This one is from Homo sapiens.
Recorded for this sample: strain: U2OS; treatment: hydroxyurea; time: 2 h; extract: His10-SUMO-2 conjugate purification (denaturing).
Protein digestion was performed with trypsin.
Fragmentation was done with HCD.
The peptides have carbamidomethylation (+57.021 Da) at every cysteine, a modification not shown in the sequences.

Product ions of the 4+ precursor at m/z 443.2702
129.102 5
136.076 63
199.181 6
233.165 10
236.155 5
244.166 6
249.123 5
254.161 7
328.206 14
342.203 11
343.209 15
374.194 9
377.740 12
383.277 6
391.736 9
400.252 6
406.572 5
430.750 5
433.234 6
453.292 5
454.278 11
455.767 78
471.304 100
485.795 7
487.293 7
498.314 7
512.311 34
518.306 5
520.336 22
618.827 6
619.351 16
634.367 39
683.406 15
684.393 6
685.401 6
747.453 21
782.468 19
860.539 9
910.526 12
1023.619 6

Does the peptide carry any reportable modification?
No, none to report.

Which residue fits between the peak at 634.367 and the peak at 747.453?
The observed gap, 113.086, agrees with the residue mass of leucine or isoleucine (L/I), 113.084.

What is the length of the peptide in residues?
Length: 14 residues.

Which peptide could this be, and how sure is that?
LIRHYVQLLYPRAK
How sure: firm

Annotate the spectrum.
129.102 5 y1-H2O
136.076 63 imm(Y)
199.181 6 a2
233.165 10 ?
236.155 5 y4^2+
244.166 6 ?
249.123 5 ?
254.161 7 PR internal
328.206 14 ?
342.203 11 b5^2+
343.209 15 ?
374.194 9 ?
377.740 12 ?
383.277 6 b3
391.736 9 b6^2+
400.252 6 ?
406.572 5 ?
430.750 5 ?
433.234 6 ?
453.292 5 y4-H2O
454.278 11 y4-NH3
455.767 78 b7^2+
471.304 100 y4
485.795 7 ?
487.293 7 LLYP internal
498.314 7 ?
512.311 34 b8^2+
518.306 5 b12^3+
520.336 22 b4
618.827 6 ?
619.351 16 ?
634.367 39 y5
683.406 15 b5
684.393 6 ?
685.401 6 ?
747.453 21 y6
782.468 19 b6
860.539 9 y7
910.526 12 b7
1023.619 6 b8

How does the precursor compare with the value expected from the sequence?
From the calculated m/z, 443.2689, an error of +3.0 ppm follows.

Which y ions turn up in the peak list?
y4, y5, y6 and y7.

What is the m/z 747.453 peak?
That's y6 at m/z 747.453, in other words the last 6 residues (LYPRAK), charge 1+.